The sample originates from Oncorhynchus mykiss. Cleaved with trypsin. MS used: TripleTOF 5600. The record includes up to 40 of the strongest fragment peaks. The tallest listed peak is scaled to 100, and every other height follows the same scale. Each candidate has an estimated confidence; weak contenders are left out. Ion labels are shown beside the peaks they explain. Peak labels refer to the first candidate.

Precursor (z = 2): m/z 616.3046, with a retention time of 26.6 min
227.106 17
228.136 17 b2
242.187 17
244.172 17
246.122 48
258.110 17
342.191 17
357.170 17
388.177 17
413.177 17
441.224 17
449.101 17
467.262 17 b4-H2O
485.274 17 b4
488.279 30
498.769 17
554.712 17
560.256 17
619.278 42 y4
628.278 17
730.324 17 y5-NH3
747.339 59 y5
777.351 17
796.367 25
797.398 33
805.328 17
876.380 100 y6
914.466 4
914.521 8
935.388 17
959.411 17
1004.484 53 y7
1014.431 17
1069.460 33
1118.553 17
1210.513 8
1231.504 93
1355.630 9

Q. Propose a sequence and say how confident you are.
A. LNKEQWEER [0.99]

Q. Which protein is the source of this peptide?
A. Moesin a (msna, A0A8C7PYJ6), residues 179 to 187 (shared; other genes: 3).

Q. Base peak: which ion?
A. m/z 876.380: y6, the last 6 residues (EQWEER), charge 1+.